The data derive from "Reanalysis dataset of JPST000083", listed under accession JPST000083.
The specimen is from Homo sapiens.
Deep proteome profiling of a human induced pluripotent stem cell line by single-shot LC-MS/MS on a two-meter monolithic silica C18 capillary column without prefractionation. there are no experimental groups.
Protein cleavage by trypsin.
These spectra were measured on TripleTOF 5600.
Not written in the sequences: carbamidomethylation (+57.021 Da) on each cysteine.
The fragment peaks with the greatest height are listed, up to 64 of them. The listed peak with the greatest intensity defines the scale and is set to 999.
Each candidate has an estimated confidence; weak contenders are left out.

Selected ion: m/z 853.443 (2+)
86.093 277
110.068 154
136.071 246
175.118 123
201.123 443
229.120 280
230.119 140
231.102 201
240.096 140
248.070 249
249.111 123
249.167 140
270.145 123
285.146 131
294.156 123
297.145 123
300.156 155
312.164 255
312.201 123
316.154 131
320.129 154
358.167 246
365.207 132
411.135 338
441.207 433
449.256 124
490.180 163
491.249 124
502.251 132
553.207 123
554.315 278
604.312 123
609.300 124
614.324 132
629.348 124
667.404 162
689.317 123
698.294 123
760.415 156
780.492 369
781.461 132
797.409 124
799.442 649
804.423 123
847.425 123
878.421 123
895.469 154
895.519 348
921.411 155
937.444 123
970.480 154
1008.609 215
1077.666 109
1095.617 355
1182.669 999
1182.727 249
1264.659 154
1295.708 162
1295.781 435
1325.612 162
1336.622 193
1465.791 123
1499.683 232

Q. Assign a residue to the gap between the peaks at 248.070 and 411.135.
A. Taking the difference yields 163.065, in agreement with tyrosine (Y), residue mass 163.063.

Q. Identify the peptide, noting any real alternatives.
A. SCYLSSLDLLLEHR, 99%

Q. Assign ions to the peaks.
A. 86.093 is imm L/I, 175.118 is y1, 248.070 is b2, 411.135 is b3, 554.315 is y4, 698.294 is b6, 1095.617 is y9, 1182.669 is y10, 1295.708 is y11